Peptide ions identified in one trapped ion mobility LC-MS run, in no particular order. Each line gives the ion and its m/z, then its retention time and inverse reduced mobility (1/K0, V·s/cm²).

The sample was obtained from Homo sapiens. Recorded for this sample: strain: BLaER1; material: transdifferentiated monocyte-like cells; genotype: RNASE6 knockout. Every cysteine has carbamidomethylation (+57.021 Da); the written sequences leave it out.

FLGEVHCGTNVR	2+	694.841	22.0	1.008
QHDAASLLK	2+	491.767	12.4	0.843
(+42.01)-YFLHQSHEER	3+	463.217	27.4	0.766
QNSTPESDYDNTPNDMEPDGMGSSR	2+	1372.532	41.3	1.307
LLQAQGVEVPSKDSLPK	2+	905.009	47.1	1.187
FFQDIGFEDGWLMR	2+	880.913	88.0	1.091
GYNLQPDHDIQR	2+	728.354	23.5	0.982
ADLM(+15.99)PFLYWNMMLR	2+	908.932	91.7	1.098
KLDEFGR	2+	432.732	11.0	0.788
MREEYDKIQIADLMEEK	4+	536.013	61.7	0.869
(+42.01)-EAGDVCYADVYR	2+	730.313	47.9	0.996
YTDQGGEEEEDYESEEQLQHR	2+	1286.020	28.8	1.254
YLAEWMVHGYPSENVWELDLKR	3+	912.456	80.8	0.990
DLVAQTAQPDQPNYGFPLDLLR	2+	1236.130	90.7	1.298
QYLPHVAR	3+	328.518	16.0	0.701
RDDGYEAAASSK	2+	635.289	6.7	0.924
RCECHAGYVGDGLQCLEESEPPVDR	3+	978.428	55.4	0.974
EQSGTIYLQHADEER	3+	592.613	24.5	0.835
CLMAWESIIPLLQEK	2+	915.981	92.5	1.118
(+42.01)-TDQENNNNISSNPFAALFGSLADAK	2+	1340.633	95.3	1.364
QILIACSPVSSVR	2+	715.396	53.7	0.988
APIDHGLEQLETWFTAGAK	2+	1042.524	87.6	1.208
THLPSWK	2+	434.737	19.2	0.765
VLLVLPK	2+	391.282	53.7	0.760
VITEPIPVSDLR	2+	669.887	61.1	0.943
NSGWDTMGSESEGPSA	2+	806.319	46.5	1.004
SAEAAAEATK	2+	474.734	5.5	0.773
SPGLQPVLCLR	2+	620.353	60.7	0.934
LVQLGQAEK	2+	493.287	18.4	0.828
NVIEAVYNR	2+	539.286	36.5	0.864
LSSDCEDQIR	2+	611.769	13.1	0.907
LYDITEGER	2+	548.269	30.6	0.865
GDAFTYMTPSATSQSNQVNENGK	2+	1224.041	48.3	1.240
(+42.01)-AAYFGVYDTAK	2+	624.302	53.8	0.912
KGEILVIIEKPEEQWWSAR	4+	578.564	76.0	0.844
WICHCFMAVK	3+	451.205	43.2	0.736
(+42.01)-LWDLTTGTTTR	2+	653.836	72.1	0.933
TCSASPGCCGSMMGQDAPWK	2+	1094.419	49.9	1.171
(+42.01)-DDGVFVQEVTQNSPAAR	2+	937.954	68.4	1.129
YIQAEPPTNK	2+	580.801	14.5	0.895
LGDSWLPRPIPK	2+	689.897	55.7	0.975
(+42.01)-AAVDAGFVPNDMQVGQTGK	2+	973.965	63.8	1.116